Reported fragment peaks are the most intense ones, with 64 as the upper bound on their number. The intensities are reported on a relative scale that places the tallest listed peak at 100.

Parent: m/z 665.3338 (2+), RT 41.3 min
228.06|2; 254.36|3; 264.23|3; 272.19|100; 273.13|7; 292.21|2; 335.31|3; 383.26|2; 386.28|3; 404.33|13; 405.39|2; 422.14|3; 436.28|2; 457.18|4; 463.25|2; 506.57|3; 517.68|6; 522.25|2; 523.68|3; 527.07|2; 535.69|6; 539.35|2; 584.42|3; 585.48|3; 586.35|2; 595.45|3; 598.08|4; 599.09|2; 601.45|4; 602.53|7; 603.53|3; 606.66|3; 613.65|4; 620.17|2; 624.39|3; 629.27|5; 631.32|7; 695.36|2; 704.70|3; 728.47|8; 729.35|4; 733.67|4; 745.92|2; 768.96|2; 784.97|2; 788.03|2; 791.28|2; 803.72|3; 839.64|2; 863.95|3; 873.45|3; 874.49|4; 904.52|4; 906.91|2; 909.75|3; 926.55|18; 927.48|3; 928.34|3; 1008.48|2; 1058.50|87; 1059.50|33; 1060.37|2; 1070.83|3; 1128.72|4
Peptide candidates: {"GKW[Dioxidation]PTPPFDPR": "toss-up"}
Neutral mass: 1328.653 Da
Interpreted peaks: 272.19 -> y2 | 386.28 -> b3-H2O | 404.33 -> b3 | 405.39 -> b3+i | 584.42 -> b5-H2O | 602.53 -> b5 | 603.53 -> b5+i | 631.32 -> y5 | 728.47 -> y6 | 729.35 -> y6+i | 926.55 -> y8 | 927.48 -> y8+i | 1058.50 -> b9 | 1059.50 -> b9+i

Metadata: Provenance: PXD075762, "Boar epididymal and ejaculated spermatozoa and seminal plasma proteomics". Organism: Sus scrofa domesticus. Experimental condition: strain: Pietrain; material: ejaculated spermatozoa; health: mature fertile; fraction: gel band 19; extract: SDS extraction, SDS-PAGE in-gel tryptic digest. Proteins were proteolysed with trypsin. Mass spectrometer LTQ Orbitrap Velos, fragmentation CID. The fragment scans are low resolution (about ±0.5 m/z).